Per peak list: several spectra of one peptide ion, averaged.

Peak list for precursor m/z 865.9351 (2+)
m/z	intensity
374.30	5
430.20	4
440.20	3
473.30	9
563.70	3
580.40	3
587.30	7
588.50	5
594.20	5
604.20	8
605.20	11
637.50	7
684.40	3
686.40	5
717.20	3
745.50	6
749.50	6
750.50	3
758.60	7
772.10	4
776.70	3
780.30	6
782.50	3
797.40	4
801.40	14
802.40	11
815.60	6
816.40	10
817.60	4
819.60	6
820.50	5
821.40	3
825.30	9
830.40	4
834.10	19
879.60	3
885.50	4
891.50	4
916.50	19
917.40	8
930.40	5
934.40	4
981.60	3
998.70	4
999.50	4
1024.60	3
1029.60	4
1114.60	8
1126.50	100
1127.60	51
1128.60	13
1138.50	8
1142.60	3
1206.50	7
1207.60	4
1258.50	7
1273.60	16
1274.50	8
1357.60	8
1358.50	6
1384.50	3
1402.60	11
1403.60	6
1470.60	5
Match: SQIEM[Oxidation]PIDDNVVLNK
Reliability: near certain
Modified residues: oxidation on M5; Molecular formula: C73H123N19O27S; Share of listed intensity explained: 58%; Bond coverage: 10 of 14; Protein: Putative transport protein YbjL (ybjL, P60869); Protein positions: 337-351; Taxon: Escherichia coli
Identified fragments:
  374.30 y3
  430.20 a4
  440.20 b4-H2O
  473.30 y4
  587.30 b5-H2O
  605.20 b5
  684.40 b6-H2O
  686.40 y6
  797.40 b7-H2O
  801.40 y7
  916.50 y8
  917.40 y8 M+1
  930.40 b8
  1029.60 y9
  1126.50 y10
  1127.60 y10 M+1
  1258.50 b11
  1273.60 y11
  1274.50 y11 M+1
  1357.60 b12
  1358.50 b12 M+1
  1402.60 y12
  1403.60 y12 M+1
  1470.60 b13

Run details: The sample was prepared from Escherichia coli. Fragmentation method: CID. Fragment masses are of low resolution, good to about 0.5 m/z.